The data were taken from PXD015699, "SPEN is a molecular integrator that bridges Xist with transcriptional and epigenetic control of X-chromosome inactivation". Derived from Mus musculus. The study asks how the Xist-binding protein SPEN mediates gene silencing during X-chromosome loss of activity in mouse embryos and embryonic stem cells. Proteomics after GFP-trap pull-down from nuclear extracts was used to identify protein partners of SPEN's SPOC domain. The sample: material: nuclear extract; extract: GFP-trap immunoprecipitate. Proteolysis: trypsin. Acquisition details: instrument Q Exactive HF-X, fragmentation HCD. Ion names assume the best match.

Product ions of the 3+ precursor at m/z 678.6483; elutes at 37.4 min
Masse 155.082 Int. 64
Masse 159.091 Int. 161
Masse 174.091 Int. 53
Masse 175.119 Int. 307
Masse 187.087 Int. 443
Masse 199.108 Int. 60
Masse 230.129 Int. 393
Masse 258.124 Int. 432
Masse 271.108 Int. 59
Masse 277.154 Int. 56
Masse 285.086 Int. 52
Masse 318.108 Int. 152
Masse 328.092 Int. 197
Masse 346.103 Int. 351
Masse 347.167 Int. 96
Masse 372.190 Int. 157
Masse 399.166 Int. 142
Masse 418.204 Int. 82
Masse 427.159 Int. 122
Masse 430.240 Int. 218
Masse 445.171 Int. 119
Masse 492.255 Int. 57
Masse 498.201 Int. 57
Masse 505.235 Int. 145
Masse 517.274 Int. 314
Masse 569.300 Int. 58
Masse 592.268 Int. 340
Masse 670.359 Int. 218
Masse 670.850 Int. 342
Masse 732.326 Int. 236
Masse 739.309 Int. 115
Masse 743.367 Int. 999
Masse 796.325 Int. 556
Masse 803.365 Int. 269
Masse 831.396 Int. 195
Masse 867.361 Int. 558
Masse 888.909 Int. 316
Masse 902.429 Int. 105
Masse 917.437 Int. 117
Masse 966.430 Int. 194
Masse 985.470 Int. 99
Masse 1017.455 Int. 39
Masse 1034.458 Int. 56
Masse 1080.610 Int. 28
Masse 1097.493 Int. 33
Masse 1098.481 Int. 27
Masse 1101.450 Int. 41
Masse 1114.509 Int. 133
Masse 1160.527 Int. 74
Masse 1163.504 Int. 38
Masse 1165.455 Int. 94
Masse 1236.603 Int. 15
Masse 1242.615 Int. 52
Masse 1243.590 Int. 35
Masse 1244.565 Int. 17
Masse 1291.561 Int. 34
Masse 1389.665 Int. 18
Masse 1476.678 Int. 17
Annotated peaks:
- 159.09: W immonium
- 175.12: y1
- 230.13: a2
- 258.12: b2
- 372.19: y7 2+
- 430.24: y4
- 517.27: y5
- 743.37: y7
- 831.40: y15 2+
- 888.91: y16 2+
- 985.47: y9
- 1097.49: y10-NH3
- 1114.51: y10
- 1163.50: b10
- 1242.62: y11
- 1291.56: b11
- 1389.67: y12
Best hit: AWDGQSFKENQPESPSAR
How sure: 99%
Close rivals: -
Mods: none
Elemental formula: C87H128N26O31
Calculated monoisotopic mass: 2032.9239 Da
Error: -0.4 ppm
Species: Mus musculus